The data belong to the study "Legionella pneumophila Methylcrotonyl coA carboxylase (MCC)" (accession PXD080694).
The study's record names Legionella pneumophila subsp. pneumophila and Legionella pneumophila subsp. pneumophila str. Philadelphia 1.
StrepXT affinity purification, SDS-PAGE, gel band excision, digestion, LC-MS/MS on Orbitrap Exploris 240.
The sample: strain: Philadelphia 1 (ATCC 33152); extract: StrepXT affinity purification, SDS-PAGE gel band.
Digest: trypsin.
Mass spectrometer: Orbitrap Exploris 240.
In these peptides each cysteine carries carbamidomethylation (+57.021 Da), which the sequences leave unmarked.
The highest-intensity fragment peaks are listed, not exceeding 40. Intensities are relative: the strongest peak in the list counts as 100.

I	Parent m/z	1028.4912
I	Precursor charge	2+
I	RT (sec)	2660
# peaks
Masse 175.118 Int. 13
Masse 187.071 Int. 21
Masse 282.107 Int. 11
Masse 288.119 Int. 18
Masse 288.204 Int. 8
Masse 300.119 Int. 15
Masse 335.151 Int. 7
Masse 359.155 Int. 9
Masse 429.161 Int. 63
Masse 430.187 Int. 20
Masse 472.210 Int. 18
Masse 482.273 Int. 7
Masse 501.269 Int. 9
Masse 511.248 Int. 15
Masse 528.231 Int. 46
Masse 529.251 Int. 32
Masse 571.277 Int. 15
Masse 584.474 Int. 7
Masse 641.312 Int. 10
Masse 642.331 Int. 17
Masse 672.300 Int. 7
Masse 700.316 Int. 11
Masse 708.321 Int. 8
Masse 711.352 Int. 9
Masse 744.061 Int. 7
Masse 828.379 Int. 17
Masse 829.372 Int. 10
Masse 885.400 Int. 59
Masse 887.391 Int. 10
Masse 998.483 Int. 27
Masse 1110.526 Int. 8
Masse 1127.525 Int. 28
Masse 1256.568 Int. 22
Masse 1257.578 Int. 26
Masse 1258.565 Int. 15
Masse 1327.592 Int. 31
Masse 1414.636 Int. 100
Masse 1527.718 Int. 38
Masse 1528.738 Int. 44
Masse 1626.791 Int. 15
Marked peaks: 175.12 is y1 | 335.15 is y2 | 472.21 is y3 | 571.28 is y4 | 700.32 is y5 | 828.38 is y7 | 885.40 is y8 | 998.48 is y9 | 1127.53 is y10 | 1256.57 is y11 | 1327.59 is y12 | 1414.64 is y13 | 1527.72 is y14 | 1626.79 is y15 | 430.19 is b5 | 511.25 is b6-H2O | 187.07 is internal-GE | 288.12 is internal-TGE | 359.16 is internal-ATGE | 1257.58 is y11 isotope
Putative peptide: AATGEVISAEELGGAEVHCR
Conf.: confident
Theoretical neutral mass: 2054.9691 Da
Mass error: -0.6 ppm
Matched intensity: 60%
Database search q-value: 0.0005
Organism: Legionella pneumophila
Order not fixed by the main ion series: A1-E5, G14-A15